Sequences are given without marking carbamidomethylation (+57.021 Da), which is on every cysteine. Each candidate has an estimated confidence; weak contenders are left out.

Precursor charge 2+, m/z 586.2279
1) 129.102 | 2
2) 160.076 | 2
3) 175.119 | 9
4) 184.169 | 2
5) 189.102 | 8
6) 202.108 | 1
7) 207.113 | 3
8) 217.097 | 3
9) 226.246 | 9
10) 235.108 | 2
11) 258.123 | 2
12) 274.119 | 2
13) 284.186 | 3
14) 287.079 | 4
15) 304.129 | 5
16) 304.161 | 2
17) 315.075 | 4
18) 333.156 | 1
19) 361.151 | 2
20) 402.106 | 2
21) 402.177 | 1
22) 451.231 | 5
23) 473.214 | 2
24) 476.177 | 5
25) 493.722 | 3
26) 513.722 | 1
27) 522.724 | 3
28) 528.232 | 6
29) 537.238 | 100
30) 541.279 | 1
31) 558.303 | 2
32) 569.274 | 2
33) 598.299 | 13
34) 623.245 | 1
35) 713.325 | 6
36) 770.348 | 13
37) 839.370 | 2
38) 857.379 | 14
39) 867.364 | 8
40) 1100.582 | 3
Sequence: S[+79.9663]FSGDFFER
Certainty: confident, 98%
Also possible: none found
Modified residues: phosphorylation on S1 | Elemental formula: C50H67N12O19P | Precursor error: +2.5 ppm | Intensity explained: 77% | Bond coverage: 7 of 8 | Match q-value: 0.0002 | Precursor neutral mass: 1170.441 Da
Fragment assignments:
* 175.12 = y1
* 207.11 = int(FS-28)
* 217.10 = b2-98
* 235.11 = int(FS)
* 287.08 = a2
* 304.13 = b3-98
* 304.16 = y2
* 315.08 = b2
* 361.15 = b4-98
* 402.11 = b3
* 451.23 = y3
* 476.18 = b5-98
* 493.72 = y8-18^2
* 537.24 = precursor-98^2
* 598.30 = y4
* 623.25 = b6-98
* 713.33 = y5
* 770.35 = y6
* 839.37 = y7-18
* 857.38 = y7

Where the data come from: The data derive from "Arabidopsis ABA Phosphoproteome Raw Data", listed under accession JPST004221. The analysed material came from Arabidopsis thaliana. Peptides were generated by digestion with trypsin. Precursors were fragmented using HCD; instrument: Q Exactive.